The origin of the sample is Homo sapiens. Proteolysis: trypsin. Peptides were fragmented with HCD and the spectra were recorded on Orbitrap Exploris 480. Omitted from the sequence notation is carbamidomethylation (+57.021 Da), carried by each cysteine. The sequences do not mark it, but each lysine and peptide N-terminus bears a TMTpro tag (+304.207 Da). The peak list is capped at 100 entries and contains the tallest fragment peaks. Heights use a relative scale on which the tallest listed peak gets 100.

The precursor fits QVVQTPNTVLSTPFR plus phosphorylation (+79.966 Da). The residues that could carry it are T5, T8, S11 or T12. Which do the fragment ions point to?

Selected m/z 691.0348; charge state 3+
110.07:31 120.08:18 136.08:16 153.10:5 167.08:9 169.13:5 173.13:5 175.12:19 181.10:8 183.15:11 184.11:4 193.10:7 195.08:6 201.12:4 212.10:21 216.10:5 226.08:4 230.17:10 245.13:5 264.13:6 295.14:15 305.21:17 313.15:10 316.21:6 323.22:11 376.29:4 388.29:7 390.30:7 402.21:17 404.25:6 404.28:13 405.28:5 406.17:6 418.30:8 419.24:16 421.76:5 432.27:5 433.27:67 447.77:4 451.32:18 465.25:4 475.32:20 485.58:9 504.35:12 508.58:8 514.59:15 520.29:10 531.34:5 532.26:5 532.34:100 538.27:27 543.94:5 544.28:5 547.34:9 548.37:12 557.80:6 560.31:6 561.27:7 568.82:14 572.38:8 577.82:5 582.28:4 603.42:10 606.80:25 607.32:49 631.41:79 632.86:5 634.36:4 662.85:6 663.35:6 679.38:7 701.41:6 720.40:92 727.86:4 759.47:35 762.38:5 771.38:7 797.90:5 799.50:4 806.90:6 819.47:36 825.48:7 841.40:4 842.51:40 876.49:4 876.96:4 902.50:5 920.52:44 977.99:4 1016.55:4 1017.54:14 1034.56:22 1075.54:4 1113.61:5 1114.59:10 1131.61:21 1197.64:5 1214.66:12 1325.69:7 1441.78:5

T5 accounts for y8 at 920.52, y9 at 1034.56 and y10 at 1131.61, which T8 cannot do. The signal assigned to y5 at 607.32, y6 at 720.40 and y8 at 920.52 is compatible with T5 and not with S11. T5 fits y5 at 607.32, y6 at 720.40 and y8 at 920.52; the alternative, T12, fails to. QVVQT[Phospho]PNTVLSTPFR, modified at T5.

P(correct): 99%
Ion assignments: immonium F at 120.08; int. TV-CO at 173.13; y1 at 175.12; int. PN-CO at 184.11; int. TV at 201.12; int. PN at 212.10; int. NT at 216.10; int. PF at 245.13; int. PNT-H2O at 295.14; intact tag at 305.21; int. PNT at 313.15; y3-NH3 at 402.21; a1 at 405.28; y3 at 419.24; b1 at 433.27; a2 at 504.35; y4 at 520.29; b2 at 532.34; y10-NH3^2 at 557.80; a3 at 603.42; y5 at 607.32; b3 at 631.41; y6 at 720.40; b4 at 759.47; y7 at 819.47; b5-H3PO4 at 842.51; y8-H2O at 902.50; y8 at 920.52; y9-H2O at 1016.55; y9-NH3 at 1017.54; y9 at 1034.56; y10-H2O at 1113.61; y10-NH3 at 1114.59; y10 at 1131.61; y11-H3PO4 at 1214.66; y13-H3PO4 at 1441.78